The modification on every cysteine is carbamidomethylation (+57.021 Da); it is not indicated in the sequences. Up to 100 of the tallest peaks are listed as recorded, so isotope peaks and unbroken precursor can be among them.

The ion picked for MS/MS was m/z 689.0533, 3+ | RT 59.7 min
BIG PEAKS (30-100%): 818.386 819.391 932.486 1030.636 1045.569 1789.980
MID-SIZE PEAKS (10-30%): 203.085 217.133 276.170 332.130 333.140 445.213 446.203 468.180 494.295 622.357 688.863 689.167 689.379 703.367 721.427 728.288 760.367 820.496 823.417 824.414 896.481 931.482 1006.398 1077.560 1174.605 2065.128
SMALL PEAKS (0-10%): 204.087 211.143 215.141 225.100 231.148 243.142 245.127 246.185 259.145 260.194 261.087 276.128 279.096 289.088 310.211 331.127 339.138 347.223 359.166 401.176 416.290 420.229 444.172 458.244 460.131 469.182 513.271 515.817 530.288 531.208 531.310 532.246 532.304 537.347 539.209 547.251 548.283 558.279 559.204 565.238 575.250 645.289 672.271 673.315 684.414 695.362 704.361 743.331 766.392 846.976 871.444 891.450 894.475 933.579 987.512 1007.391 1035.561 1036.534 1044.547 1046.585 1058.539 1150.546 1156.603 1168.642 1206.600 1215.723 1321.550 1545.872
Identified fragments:
  1789.980 y16
  1030.636 y9
  703.367 b6-H2O
  820.496 y7
  276.170 b2
  721.427 y6
  622.357 y5
  445.213 b8-H2O^2+
  494.295 y4
  446.203 internal PFSN
  846.976 y15^2+
  310.211 internal PLV
  684.414 internal PLVVQF
  558.279 b10-NH3^2+
  347.223 y3
  575.250 internal PFSNE
  1215.723 y11
  515.817 y9^2+
  933.579 y8
  331.127 internal SNE
  259.145 b2-NH3
  246.185 y2
  1545.872 y14
Sequence: FKPFSNEGKPLVVQFTVK (0.99)
Modified residues: none | Elemental formula: C99H153N23O25 | Theoretical neutral mass: 2064.1408 Da | Error: -1.3 ppm | Intensity explained: 31% | Backbone bonds with an ion: 12 of 17 | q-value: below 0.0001 | Observed mass: 2064.138 Da | Stretches of unproven order: F1-K2, S5-E7, G8-K9, V17-K18

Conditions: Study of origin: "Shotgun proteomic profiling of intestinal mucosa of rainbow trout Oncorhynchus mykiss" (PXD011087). Source organism: Oncorhynchus mykiss. Rainbow trout were bath-exposed to Yersinia ruckeri biotype 1 (CSF007-82) or biotype 2 (A7959-11), or mock-exposed to sterile broth, and the posterior intestinal mucosa was sampled to profile proteome changes. Pools of three fish form three biological replicates per group; these runs are the information-dependent acquisition runs at 3 days post exposure. Conditions of this sample: material: posterior intestinal mucosa; treatment: Yersinia ruckeri biotype 2 (A7959-11) bath exposure; time: 3 days post exposure; extract: FASP tryptic digest. Protease used: trypsin. Acquisition was done on TripleTOF 5600.